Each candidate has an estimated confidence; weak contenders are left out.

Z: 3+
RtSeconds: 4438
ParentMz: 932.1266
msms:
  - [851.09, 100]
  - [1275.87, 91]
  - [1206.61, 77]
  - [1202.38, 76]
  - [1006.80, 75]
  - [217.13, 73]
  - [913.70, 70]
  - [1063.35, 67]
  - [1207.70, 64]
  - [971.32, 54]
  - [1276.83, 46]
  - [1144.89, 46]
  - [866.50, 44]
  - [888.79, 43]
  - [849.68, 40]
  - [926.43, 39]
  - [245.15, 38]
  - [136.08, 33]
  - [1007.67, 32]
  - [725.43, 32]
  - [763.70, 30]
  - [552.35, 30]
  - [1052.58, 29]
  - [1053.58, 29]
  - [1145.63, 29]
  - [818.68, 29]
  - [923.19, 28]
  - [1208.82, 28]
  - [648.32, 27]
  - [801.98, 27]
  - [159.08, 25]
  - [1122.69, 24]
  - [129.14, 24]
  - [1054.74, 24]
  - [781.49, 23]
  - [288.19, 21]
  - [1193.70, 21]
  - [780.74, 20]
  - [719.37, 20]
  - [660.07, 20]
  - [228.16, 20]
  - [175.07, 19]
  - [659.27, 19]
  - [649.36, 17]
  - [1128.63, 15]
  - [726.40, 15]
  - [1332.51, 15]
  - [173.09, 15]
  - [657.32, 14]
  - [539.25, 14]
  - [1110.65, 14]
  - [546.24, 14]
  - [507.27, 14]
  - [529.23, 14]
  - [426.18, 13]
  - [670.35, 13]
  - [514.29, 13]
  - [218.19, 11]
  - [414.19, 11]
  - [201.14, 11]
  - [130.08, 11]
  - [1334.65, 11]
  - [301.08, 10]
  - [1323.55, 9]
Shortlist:
- MLFDYLADKHGFRQEYLDTLYR 0.99
PTMs: none
Calculated monoisotopic mass: 2793.3585 Da
Share of listed intensity explained: 49%
Source protein: Eukaryotic translation initiation factor 3 subunit E (Eif3e, P60229)
Location: 112-133
Species: Mus musculus
Peak annotations: 136.08 is immonium Y, 175.07 is y1, 217.13 is a2, 245.15 is b2, 507.27 is b4, 552.35 is y4, 670.35 is b5, 763.70 is y18(3+), 780.74 is y12(2+) or y6, 801.98 is y19(3+), 849.68 is y13(2+), 851.09 is y20(3+), 888.79 is y21(3+), 913.70 is y14(2+), 971.32 is y15(2+), 1006.80 is y16(2+), 1063.35 is y17(2+), 1144.89 is y18(2+), 1202.38 is y19(2+), 1275.87 is y20(2+), 1332.51 is y21(2+)

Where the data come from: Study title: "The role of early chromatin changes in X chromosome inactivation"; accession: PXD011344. The sample material stems from Mus musculus. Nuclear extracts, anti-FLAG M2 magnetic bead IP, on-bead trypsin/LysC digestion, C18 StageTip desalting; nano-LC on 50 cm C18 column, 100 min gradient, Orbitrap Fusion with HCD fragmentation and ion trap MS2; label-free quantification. Sample details: strain: TX1072 female embryonic stem cell line or derived clone; material: embryonic stem cell nuclear extract; extract: anti-FLAG immunoprecipitation, on-bead digest. Digest: trypsin. Acquisition: HCD on Orbitrap Fusion. Fragments were measured at unit resolution, so match them within 0.5 m/z.